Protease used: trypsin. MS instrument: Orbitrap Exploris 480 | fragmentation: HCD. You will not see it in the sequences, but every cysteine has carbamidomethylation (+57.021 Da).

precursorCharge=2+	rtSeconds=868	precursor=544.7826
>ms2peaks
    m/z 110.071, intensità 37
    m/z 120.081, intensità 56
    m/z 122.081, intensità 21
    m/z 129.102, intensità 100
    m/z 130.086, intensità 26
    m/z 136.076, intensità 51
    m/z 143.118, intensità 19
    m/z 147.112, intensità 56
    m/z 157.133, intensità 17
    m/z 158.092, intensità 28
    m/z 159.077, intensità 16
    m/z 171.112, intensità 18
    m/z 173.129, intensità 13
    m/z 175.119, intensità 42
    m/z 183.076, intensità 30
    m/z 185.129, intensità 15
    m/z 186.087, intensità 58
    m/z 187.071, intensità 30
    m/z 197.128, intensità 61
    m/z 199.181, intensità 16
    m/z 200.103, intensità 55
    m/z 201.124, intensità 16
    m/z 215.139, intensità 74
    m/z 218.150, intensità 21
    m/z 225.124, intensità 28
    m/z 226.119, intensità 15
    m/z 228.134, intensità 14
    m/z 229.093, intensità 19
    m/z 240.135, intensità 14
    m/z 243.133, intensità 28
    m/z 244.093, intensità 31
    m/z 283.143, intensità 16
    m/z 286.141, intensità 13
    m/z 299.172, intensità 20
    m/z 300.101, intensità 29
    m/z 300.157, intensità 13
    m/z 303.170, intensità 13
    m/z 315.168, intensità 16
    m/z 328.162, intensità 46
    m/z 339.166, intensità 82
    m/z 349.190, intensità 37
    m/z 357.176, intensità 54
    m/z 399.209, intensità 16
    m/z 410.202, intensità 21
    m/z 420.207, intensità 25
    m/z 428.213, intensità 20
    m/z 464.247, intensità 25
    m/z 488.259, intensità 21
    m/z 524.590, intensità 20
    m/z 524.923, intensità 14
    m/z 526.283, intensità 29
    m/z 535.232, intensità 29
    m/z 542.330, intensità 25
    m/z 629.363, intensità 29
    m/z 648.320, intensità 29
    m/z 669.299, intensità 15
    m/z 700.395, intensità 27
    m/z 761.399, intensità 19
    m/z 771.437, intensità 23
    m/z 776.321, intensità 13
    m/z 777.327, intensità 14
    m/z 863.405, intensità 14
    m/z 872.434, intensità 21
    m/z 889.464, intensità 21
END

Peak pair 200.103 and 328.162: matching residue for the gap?
The observed gap, 128.059, agrees with the residue mass of glutamine (Q), 128.059.

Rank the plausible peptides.
AQQILDASDK [0.99]

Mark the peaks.
y1	147.112
y4	420.207
y5	535.232
y6	648.320
y7	761.399
y8	889.464
b2	200.103
b3	328.162
y1-H2O	129.102
y1-NH3	130.086
y8-NH3	872.434
b2-NH3	183.076

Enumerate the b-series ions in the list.
b2 and b3.

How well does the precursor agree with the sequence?
The deviation from the calculated m/z of 544.7828 is -0.3 ppm.